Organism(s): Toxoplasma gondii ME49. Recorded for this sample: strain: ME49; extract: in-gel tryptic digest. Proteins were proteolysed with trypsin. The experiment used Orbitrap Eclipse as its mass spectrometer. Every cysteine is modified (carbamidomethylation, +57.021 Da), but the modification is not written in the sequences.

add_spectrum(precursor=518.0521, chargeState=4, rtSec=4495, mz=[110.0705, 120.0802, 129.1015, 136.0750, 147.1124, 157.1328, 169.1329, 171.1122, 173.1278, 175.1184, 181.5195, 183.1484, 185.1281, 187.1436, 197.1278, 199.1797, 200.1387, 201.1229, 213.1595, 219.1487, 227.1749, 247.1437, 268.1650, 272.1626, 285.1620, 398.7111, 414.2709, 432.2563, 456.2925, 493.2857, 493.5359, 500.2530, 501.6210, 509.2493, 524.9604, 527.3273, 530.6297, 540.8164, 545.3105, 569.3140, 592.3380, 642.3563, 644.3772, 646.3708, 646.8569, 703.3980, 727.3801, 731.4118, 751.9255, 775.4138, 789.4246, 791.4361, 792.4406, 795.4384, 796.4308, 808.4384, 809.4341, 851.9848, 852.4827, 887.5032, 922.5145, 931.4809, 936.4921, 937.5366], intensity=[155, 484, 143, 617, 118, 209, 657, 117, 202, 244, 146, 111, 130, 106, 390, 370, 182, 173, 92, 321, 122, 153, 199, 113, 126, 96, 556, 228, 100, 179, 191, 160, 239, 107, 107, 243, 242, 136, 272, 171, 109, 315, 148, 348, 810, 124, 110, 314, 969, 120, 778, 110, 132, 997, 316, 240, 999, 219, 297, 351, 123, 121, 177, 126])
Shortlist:
1. VPVALSPLPDRELLHSVAR, near certain
Modified residues: none | Molecular formula: C93H157N27O26 | Error: -0.0 ppm | Share of listed intensity explained: 41% | Cleavages seen: 12 of 18 | From protein: TCP-1 chaperonin, putative (TGME49_318410, A0A125YLR8) | Protein positions: 137-155 | Organism: Toxoplasma gondii | Order taken from the database: P9-D10, R11-L14, S16-A18
Marked peaks:
| m/z | ion |
|---|---|
| 175.1184 | y1 |
| 432.2563 | y4 |
| 569.3140 | y5 |
| 285.1620 | y5^2+ |
| 540.8164 | y9^2+ |
| 646.8569 | y11^2+ |
| 703.3980 | y12^2+ |
| 751.9255 | y13^2+ |
| 501.6210 | y13^3+ |
| 795.4384 | y14^2+ |
| 530.6297 | y14^3+ |
| 851.9848 | y15^2+ |
| 887.5032 | y16^2+ |
| 493.2857 | y18^4+ |
| 197.1278 | b2 |
| 169.1329 | a2 |
| 268.1650 | internal-PVA |
| 272.1626 | internal-ALS |
| 110.0705 | Imm-H |
| 493.5359 | y18^4+ 13C |
| 852.4827 | y15^2+ 13C |